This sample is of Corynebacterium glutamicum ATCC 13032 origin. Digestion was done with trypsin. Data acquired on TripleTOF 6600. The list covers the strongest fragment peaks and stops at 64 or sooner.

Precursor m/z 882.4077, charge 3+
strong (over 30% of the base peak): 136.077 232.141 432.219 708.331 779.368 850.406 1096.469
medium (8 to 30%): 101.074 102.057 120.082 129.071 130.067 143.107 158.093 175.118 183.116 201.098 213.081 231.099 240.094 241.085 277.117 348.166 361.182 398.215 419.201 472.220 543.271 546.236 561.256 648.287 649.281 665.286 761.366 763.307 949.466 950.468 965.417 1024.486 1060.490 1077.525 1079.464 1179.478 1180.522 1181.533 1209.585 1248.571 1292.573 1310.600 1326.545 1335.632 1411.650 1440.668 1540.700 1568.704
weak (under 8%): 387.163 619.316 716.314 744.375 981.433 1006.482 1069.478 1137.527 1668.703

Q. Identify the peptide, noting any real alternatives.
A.
  LGYDNFDRDLTEEQVAAFEAEGR (prob. 99%)

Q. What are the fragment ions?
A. 120.082 [immonium F], 136.077 [immonium Y], 158.093 [y1-NH3], 175.118 [y1], 231.099 [int TE], 232.141 [y2], 277.117 [int FE], 361.182 [y3], 387.163 [int DRD], 419.201 [int FDR], 432.219 [y4], 561.256 [y5], 708.331 [y6], 761.366 [y7-H2O], 779.368 [y7], 850.406 [y8], 949.466 [y9], 981.433 [b8], 1077.525 [y10], 1096.469 [b9], 1310.600 [b11]

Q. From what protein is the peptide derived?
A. Glutamate--tRNA ligase (gltX, Q8NQX9), residues 127 to 149.

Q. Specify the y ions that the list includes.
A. y1, y2, y3, y4, y5, y6, y7, y8, y9 and y10.

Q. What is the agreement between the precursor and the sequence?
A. Since the calculated m/z is 882.4087, the error works out to -1.1 ppm.

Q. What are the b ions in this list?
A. b8, b9 and b11.